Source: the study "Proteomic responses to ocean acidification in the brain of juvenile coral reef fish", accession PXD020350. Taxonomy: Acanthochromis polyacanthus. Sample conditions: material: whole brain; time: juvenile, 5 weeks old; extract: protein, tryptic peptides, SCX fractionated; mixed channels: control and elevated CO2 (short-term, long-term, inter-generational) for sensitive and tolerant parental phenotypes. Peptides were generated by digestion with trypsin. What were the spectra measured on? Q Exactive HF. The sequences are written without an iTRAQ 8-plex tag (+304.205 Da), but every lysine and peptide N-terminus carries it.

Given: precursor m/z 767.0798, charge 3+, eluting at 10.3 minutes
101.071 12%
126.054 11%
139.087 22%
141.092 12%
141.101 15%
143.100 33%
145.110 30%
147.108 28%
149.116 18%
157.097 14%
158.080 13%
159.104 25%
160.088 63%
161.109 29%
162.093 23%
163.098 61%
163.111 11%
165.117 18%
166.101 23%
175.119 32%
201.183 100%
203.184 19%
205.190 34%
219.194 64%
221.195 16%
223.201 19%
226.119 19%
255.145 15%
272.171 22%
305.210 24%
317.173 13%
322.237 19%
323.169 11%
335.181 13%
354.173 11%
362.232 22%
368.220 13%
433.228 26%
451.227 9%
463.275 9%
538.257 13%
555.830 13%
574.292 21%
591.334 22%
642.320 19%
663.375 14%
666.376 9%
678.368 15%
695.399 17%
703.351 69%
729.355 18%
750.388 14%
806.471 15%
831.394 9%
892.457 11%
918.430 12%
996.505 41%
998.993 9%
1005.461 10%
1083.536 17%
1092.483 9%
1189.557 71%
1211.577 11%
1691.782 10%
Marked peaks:
| m/z | ion |
|---|---|
| 101.071 | immonium Q |
| 175.119 | y1 |
| 255.145 | y2-NH3 |
| 272.171 | y2 |
| 305.210 | whole tag |
| 362.232 | b1 |
| 463.275 | b2 |
| 555.830 | b5²⁺ |
| 591.334 | b3 |
| 678.368 | b4 |
| 703.351 | y6 |
| 831.394 | y7 |
| 918.430 | y8 |
| 1005.461 | y9 |
| 1092.483 | y10 |
| 1189.557 | y11 |
Peptide call: GTQSKPSSSQPGNYPR
Confidence: very high
Other contenders: n/a
Formula: C84[13C]14H159N29[15N]2O32 | Theoretical neutral mass: 2298.2178 Da | Error: -0.1 ppm | Cleavages seen: 12 of 15 | Residues the ladder does not order: P11-Y14